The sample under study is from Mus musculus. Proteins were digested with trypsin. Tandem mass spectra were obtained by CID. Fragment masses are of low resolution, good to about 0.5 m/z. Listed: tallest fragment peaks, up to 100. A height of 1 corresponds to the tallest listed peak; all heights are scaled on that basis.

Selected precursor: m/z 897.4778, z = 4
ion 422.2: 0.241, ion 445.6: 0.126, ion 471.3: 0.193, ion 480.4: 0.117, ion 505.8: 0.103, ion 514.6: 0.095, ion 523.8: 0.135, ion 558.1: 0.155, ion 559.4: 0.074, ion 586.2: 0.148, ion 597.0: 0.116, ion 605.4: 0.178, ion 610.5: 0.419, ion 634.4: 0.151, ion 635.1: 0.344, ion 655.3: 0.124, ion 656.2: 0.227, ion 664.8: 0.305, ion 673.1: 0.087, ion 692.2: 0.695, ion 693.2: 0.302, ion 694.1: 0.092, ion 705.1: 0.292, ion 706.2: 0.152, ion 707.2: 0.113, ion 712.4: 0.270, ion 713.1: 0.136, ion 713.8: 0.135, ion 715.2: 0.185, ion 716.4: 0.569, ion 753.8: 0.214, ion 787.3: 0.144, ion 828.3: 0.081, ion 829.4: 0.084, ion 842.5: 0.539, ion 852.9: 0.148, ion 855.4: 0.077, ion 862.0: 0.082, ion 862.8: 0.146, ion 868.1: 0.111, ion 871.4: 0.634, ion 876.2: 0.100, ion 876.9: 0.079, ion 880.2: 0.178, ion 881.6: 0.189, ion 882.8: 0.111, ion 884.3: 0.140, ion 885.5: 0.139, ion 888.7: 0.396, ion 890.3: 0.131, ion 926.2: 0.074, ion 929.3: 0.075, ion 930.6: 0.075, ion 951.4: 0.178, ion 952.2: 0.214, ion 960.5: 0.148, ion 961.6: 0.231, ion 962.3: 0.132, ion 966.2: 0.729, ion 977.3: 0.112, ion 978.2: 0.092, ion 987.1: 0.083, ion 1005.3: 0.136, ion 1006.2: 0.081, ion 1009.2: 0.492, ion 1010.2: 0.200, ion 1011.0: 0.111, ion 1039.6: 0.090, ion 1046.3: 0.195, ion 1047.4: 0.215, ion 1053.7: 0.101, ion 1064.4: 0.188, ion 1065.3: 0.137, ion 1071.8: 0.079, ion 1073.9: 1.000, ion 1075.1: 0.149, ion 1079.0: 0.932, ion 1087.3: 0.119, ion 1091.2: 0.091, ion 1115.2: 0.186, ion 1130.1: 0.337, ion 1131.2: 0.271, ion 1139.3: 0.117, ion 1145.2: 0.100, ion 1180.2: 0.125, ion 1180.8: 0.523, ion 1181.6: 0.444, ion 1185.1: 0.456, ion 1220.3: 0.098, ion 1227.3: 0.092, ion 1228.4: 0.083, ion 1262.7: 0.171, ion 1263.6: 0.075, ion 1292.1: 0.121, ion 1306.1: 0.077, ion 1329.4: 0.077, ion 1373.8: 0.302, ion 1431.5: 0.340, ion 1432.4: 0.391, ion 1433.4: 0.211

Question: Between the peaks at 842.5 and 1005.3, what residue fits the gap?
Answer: The gap amounts to 162.8; the matching residue is tyrosine (Y) at residue mass 163.1.

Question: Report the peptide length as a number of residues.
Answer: 27 residues in total.

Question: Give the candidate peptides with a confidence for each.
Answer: [TMT6plex]-VTFDPTSSYTLEDLK[TMT6plex]PDTLYHFQLAAR (0.99)

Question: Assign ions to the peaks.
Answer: y5 558.1; y10^2 610.5; b4 692.2; b4 13C 693.2; y6 705.1; y6 13C 706.2; y12^2 or y16^3 716.4; y7 842.5; b6 890.3; y14^2 951.4; b7 977.3; y8 1005.3; y8 13C 1006.2; y15^2 1009.2; b8-H2O 1046.3; b8 1064.4; b8 13C 1065.3; y16^2 1073.9; b15^2 1079.0; y17^2 1130.1; y18^2 1180.8; b17^2 1185.1; b9 1227.3; b9 13C 1228.4; y20^2 1306.1; y12 1431.5